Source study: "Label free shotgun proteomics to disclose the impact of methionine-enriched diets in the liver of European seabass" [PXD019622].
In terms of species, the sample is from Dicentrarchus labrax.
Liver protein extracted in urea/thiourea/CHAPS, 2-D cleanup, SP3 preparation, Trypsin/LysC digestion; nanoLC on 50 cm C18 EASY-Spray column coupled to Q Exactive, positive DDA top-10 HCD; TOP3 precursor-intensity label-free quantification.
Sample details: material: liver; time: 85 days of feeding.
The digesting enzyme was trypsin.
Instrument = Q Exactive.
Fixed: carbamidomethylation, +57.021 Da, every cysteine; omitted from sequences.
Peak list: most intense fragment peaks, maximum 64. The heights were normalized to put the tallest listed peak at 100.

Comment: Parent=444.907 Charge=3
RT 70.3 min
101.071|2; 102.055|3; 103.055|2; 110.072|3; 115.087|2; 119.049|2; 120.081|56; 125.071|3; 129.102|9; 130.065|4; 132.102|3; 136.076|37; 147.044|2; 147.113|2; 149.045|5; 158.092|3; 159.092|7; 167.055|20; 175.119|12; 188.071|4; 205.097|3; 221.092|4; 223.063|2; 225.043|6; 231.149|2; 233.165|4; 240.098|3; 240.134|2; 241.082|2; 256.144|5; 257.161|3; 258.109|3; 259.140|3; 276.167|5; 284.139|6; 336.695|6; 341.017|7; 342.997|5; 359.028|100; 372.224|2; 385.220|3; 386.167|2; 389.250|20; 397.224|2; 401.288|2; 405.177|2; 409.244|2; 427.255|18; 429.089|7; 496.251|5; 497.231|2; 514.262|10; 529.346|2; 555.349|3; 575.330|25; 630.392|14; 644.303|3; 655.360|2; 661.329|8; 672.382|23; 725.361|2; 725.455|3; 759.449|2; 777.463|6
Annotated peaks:
imm Q 101.071
imm E 102.055
b2-H2O²⁺ 120.081
y1-NH3 158.092
imm W 159.092
y1 175.119
b2-NH3 240.134
b2 257.161
y2-NH3 259.140
y2 276.167
y5²⁺ 336.695
y3-NH3 372.224
b3 385.220
internal QQE 386.167
y3 389.250
internal PWL 397.224
internal QEF 405.177
b4-H2O 496.251
b4-NH3 497.231
b4 514.262
y4 575.330
b5-NH3 644.303
y5-NH3 655.360
b5 661.329
y5 672.382
First choice: KQQEFPWLTR
Confidence: 99%
Mods: none
Chemical formula: C62H93N17O16
Calculated monoisotopic mass: 1331.6986 Da
Matched intensity: 41%
From protein: 2-hydroxyacyl-CoA lyase 1 (hacl1, A0A8C4H9B8)
Precursor neutral mass: 1331.699 Da